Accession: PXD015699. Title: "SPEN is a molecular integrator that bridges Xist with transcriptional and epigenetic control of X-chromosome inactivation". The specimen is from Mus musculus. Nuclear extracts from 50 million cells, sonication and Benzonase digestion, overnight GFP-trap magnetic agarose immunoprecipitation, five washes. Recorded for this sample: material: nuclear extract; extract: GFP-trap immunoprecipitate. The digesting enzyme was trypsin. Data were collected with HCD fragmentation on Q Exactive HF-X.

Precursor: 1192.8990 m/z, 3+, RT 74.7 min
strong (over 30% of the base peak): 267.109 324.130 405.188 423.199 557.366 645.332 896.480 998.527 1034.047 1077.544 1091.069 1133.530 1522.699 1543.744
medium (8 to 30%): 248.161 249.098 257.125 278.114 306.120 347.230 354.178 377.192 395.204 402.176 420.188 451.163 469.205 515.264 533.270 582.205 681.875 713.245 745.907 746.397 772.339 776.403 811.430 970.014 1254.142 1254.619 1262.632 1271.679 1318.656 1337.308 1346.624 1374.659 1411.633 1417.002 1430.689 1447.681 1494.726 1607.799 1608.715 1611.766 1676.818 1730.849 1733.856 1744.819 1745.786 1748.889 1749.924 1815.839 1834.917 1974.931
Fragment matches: 1522.699 y26 2+ | 557.366 y5 | 248.161 y2 | 402.176 b4-H2O | 515.264 b5-H2O | 420.188 b4 | 347.230 y3 | 1271.679 y11 | 1744.819 y30-NH3 2+ | 533.270 b5 | 1834.917 y16
Suggested sequence: ANFSLPEKCDYMDEVTYGELEKEEAQPIVTK
Confidence: about even
Neutral mass: 3575.675 Da